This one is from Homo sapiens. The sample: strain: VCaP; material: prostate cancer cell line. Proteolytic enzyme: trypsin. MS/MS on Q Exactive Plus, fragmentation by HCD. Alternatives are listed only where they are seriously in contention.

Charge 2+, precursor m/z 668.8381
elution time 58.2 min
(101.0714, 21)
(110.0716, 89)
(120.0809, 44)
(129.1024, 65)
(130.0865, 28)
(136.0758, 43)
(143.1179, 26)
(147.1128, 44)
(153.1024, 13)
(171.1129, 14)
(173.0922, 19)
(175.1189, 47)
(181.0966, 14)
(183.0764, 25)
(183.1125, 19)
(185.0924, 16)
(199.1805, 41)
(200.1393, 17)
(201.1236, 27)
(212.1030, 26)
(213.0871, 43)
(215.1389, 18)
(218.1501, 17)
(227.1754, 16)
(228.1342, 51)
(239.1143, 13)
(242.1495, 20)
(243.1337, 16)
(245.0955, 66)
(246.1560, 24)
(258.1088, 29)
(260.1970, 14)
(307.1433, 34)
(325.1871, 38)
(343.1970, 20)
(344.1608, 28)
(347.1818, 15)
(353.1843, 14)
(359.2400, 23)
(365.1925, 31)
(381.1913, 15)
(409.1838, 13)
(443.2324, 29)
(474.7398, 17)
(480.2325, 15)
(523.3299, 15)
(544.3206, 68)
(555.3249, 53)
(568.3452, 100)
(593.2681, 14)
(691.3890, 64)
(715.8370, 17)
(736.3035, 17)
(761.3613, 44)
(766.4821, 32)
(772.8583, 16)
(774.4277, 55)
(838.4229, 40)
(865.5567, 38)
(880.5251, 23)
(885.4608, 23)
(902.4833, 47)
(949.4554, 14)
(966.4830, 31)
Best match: EAGLQM[Oxidation]FGQLAR, 99%
Monoisotopic mass: 1335.6605 Da | Bond coverage: 8 of 11 | From protein: Ubiquitin conjugation factor E4 A (UBE4A, Q14139) | Species: Homo sapiens | Measured neutral mass: 1335.662 Da | Order not fixed by the main ion series: E1-G3, G8-Q9
Assigned peaks: 175.1189 [y1], 246.1560 [y2], 359.2400 [y3], 544.3206 [y5], 691.3890 [y6], 838.4229 [y7], 966.4830 [y8], 258.1088 [b3], 774.4277 [y7-CH4SO], 902.4833 [y8-CH4SO], 949.4554 [y8-NH3], 183.0764 [b2-H2O], 353.1843 [b4-H2O], 173.0922 [a2], 242.1495 [internal AGL], 101.0714 [Q immonium], 120.0809 [F immonium]